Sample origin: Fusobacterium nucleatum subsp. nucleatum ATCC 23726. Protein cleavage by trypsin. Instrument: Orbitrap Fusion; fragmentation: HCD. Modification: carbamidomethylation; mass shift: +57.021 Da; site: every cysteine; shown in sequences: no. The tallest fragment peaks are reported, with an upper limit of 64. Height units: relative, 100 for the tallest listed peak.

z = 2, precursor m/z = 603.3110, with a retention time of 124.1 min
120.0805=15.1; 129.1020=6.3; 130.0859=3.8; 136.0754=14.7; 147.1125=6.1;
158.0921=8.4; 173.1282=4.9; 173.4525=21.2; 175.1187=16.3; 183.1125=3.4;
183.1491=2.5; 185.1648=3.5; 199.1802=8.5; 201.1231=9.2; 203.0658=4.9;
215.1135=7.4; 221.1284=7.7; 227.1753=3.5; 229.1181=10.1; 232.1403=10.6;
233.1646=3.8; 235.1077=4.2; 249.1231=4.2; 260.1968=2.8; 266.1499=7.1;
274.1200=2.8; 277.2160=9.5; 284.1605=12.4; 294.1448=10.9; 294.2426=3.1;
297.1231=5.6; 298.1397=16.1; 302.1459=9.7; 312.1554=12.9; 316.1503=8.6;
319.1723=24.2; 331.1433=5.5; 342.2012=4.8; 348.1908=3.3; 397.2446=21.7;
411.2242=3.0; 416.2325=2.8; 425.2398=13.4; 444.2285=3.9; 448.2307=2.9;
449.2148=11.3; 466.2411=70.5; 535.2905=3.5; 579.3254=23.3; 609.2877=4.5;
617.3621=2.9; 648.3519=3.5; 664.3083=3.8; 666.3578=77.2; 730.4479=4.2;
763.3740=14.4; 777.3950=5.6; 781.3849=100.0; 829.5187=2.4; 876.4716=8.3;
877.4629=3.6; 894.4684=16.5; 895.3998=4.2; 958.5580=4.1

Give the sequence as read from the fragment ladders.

The neutral mass of the precursor (m/z 603.3110, 2+) is 1204.607 Da.

y fragments, read from the C-terminus, starting with one water and one proton (19.018):
y1 175.1187: +156.1009 = R
y2 232.1403: +57.0216 = G
y3 319.1723: +87.0320 = S
y4 466.2411: +147.0688 = F
y5 579.3254: +113.0843 = L/I
y6 666.3578: +87.0324 = S
y7 781.3849: +115.0271 = D
y8 894.4684: +113.0835 = L/I
Last y ion to MH+: 311.15 = a gap, left open

b series read N-terminus first; origin at a proton (1.007):
b? 312.1554: +311.1481 = a gap, left open
b? 425.2398: +113.0844 = L/I

From these steps alone: [311.1481]LDSLFSGR. Read L as L or I.

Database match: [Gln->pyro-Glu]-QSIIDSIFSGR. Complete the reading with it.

[Gln->pyro-Glu]-QSI accounts for the 311.1481 gap (calc. 311.148).
Peptide mass: 1204.609 Da (calculated).

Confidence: very high, 99%
Annotated peaks: 120.08 [immonium F] | 158.09 [y1-NH3] | 173.13 [int SI-CO] | 175.12 [y1] | 183.11 [int SI-H2O] | 199.18 [int II-CO] | 201.12 [int SI] | 203.07 [int DS] | 215.11 [y2-NH3] | 227.18 [int II] | 229.12 [int ID] | 232.14 [y2] | 235.11 [int FS] | 284.16 [a3] | 294.14 [b3-H2O] | 298.14 [int IDS-H2O] | 302.15 [y3-NH3] | 312.16 [b3] | 316.15 [int IDS] | 319.17 [y3] | 342.20 [int IID] | 348.19 [int SIF] | 397.24 [a4] | 425.24 [b4] | 448.23 [y4-H2O] | 449.21 [y4-NH3] | 466.24 [y4] | 579.33 [y5] | 609.29 [b6-H2O] | 648.35 [y6-H2O] | 666.36 [y6] | 763.37 [y7-H2O] | 781.38 [y7] | 894.47 [y8]